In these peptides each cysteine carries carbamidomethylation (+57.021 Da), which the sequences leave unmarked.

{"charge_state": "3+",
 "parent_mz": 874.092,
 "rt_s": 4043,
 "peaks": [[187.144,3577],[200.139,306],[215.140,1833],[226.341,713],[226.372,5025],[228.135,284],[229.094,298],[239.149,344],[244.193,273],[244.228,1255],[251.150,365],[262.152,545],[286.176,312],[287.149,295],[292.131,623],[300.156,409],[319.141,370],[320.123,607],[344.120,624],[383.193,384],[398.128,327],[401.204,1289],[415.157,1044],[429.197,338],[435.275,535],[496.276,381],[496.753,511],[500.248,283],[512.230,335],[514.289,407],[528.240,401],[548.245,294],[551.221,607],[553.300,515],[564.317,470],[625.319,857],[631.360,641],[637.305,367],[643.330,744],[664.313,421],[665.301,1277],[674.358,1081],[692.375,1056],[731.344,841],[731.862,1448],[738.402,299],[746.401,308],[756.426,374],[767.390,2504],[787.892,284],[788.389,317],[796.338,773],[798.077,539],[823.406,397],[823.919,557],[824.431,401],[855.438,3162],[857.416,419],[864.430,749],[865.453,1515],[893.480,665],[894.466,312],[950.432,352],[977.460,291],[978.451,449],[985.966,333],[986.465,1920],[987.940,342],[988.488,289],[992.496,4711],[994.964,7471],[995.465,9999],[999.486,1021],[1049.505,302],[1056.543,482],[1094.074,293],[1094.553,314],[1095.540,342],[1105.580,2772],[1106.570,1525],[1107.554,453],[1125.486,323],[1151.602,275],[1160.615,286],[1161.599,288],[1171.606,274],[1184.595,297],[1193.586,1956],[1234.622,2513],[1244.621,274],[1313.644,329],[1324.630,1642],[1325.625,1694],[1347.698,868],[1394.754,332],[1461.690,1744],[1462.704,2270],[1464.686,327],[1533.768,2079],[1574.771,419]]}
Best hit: QFVEKNNDALHMSLESLICESR
Reliability: near certain
Runners-up: none
Chemical formula: C110H178N32O38S2 | Calculated mass: 2619.2421 Da | Bond coverage: 11 of 21 | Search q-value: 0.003 | Measured neutral mass: 2619.254 Da | Stretches of unproven order: Q1-K5, N6-D8, L14-E15, S16-L17, C19-E20, S21-R22
Matched peaks: 262.152 y2, 300.156 int. DAL, 344.120 int. NND, 415.157 int. NNDA, 551.221 y4, 664.313 y5, 731.344 y12^2+, 787.892 y13^2+, 788.389 y13^2+ 13C, 823.406 y14^2+, 864.430 y7, 985.966 y17-18^2+, 986.465 y17-17^2+, 994.964 y17^2+, 995.465 y17^2+ 13C, 1106.570 y9, 1193.586 y10, 1324.630 y11, 1325.625 y11 13C, 1461.690 y12, 1462.704 y12 13C, 1574.771 y13

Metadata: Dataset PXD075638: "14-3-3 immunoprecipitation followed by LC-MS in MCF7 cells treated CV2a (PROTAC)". Species: Homo sapiens. The study tests whether a molecular glue-based PROTAC (CV2a), linking a 14-3-3/ERα stabilizer to a VHL ligand, stabilizes the 14-3-3/ERα complex in cells. MCF7 cells were treated with vehicle (DMSO) or 10 µM CV2a for 6 or 24 h, and endogenous 14-3-3 was immunoprecipitated and its interactors were profiled by label-free LC-MS/MS. Conditions of this sample: strain: MCF7; material: cells; extract: pan-14-3-3 immunoprecipitation. Proteolytic enzyme: trypsin. Instrument: Orbitrap Exploris 480, HCD.